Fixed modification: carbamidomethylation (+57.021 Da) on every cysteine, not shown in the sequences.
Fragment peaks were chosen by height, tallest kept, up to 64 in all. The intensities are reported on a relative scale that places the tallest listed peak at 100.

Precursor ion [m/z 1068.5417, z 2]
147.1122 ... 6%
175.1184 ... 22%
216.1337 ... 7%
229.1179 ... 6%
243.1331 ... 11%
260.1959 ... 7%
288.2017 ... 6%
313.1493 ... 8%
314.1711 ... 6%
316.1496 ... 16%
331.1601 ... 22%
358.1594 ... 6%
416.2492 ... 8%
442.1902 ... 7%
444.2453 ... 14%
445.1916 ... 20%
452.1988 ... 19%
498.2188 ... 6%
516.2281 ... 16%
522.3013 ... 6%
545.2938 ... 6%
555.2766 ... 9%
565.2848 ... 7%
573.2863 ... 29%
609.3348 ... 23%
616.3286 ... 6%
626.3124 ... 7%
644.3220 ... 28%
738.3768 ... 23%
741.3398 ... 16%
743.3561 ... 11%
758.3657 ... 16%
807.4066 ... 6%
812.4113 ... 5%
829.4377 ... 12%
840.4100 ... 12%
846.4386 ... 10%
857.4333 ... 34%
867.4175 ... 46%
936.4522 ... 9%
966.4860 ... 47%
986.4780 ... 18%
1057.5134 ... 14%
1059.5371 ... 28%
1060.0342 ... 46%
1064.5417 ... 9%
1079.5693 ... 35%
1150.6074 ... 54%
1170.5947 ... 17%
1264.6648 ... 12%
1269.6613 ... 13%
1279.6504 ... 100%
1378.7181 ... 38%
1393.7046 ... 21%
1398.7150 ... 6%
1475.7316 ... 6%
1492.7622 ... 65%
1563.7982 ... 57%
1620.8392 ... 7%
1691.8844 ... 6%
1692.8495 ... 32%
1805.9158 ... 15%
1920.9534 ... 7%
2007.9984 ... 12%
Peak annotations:
m/z 175.1184: y_1 +R
m/z 288.2017: y_2 +L
m/z 522.3013: y_4 +SF
m/z 609.3348: y_5 +S
m/z 738.3768: y_6 +E
m/z 867.4175: y_7 +E
m/z 966.4860: y_8 +V
m/z 1079.5693: y_9 +L
m/z 1150.6074: y_10 +A
m/z 1279.6504: y_11 +E
m/z 1378.7181: y_12 +V
m/z 1492.7622: y_13 +N
m/z 1563.7982: y_14 +A
m/z 1692.8495: y_15 +E
m/z 1805.9158: y_16 +L
m/z 1920.9534: y_17 +D
m/z 2007.9984: y_18 +S
m/z 216.1337: b_2 +KS
m/z 331.1601: b_3 +D
m/z 444.2453: b_4 +L
m/z 573.2863: b_5 +E
m/z 644.3220: b_6 +A
m/z 758.3657: b_7 +N
m/z 857.4333: b_8 +V
m/z 986.4780: b_9 +E
m/z 1057.5134: b_10 +A
m/z 1170.5947: b_11 +L
m/z 1269.6613: b_12 +V
m/z 1398.7150: b_13 +E
m/z 1475.7316: y_13-NH3
m/z 313.1493: b_3-H2O
m/z 555.2766: b_5-H2O
m/z 626.3124: b_6-H2O
m/z 741.3398: b_7-NH3
m/z 840.4100: b_8-NH3
m/z 416.2492: a_4
m/z 545.2938: a_5
m/z 616.3286: a_6
m/z 829.4377: a_8
m/z 1059.5371: precursor-H2O++
m/z 1060.0342: precursor-NH3++
m/z 229.1179: int DL
m/z 243.1331: int LE
m/z 314.1711: int LEA
m/z 316.1496: int SDL
m/z 358.1594: int DLE
m/z 445.1916: int SDLE
Proposed sequence: KSDLEANVEALVEESSFLR (high, 99%)
Modifications: none
Calculated mass: 2135.0746 Da
Backbone bonds with an ion: 17 of 18
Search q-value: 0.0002
Organism: Homo sapiens
Neutral mass: 2135.069 Da
Order not shown by the fragments: S16-F17

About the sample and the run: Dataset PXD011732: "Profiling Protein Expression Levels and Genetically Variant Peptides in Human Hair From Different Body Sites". Origin (species): Homo sapiens. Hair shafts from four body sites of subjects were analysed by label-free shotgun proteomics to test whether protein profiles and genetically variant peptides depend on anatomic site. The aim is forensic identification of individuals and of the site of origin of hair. Peptides were produced with trypsin as the protease. The mass spectrometer used was Q Exactive, with HCD as the fragmentation method.